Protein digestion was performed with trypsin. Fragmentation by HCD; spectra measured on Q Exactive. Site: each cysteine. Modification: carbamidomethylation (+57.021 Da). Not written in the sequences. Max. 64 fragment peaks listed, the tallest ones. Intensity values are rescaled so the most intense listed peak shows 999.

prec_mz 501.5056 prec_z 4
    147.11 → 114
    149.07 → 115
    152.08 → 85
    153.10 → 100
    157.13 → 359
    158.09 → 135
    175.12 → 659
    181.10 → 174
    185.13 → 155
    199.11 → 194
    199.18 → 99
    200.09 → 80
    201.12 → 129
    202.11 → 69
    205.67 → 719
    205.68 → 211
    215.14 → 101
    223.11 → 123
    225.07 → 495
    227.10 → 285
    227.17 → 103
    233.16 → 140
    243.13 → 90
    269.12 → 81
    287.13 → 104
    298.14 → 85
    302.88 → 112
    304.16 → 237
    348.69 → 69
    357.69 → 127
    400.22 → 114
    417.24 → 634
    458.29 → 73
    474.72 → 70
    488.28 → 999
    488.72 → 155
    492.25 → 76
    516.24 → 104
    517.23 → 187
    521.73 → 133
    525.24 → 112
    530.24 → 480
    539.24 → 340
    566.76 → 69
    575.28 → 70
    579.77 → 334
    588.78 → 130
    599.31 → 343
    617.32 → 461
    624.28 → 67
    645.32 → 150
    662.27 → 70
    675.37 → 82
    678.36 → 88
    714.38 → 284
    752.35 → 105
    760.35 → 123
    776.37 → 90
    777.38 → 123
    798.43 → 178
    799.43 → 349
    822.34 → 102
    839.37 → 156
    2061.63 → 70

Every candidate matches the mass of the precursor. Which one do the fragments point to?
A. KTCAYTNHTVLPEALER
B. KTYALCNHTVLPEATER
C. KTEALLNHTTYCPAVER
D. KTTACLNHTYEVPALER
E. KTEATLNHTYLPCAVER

Answer: A, KTCAYTNHTVLPEALER.

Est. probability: 99%
Labelled peaks: int(AL-CO) 157.13 | y1-NH3 158.09 | y1 175.12 | int(AL) 185.13 | int(PE-CO) 199.11 | int(TV) 201.12 | int(LE-CO) 215.14 | int(PE) 227.10 | int(LE) 243.13 | y2-NH3 287.13 | int(PEA) 298.14 | y2 304.16 | y6-H2O^2 348.69 | y6^2 357.69 | y3-NH3 400.22 | y3 417.24 | y4 488.28 | b8^2 488.72 | b9-H2O^2 530.24 | b9^2 539.24 | b10-H2O^2 579.77 | b10^2 588.78 | y5-H2O 599.31 | y5 617.32 | b5 624.28 | b11^2 645.32 | y6 714.38 | b7-NH3 822.34 | b7 839.37